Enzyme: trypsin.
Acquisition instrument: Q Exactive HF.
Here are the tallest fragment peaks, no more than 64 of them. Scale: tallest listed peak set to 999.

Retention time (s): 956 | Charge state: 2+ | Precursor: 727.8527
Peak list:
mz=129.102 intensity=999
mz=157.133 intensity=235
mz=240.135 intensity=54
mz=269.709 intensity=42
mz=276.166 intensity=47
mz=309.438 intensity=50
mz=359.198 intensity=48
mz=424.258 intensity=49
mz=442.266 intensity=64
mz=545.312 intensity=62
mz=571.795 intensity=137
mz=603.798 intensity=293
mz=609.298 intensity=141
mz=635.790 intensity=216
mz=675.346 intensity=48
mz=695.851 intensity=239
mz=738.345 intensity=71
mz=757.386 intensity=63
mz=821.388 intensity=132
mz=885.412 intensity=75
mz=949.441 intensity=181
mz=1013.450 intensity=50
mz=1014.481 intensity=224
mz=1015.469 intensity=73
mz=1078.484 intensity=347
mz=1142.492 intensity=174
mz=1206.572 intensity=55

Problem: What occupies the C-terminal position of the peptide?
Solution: Arginine (R)

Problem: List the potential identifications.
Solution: AIKEQM[+15.9949]ESVM[+15.9949]TR
Match probability: 0.99

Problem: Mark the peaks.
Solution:
| m/z | ion |
|---|---|
| 157.13 | a2 |
| 276.17 | y2 |
| 424.26 | b4-H2O |
| 442.27 | b4 |
| 603.80 | y10-CH4SO²⁺ |
| 609.30 | y5 |
| 635.79 | y10²⁺ |
| 695.85 | parent-CH4SO²⁺ |
| 738.35 | y6 |
| 821.39 | y7-CH4SO |
| 949.44 | y8-CH4SO |
| 1013.45 | y8 |
| 1014.48 | b9-H2O |
| 1015.47 | b9-NH3 |
| 1078.48 | y9-CH4SO |
| 1142.49 | y9 |
| 1206.57 | y10-CH4SO |

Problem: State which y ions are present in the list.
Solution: y2, y5, y6, y8, y9 and y10.

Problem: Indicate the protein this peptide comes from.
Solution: C-type lectin domain-containing protein (DPMN_100969, A0A9D4R7X0), residues 161 to 172.

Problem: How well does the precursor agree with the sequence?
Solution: Using the theoretical m/z of 727.8525, one obtains an error of +0.2 ppm.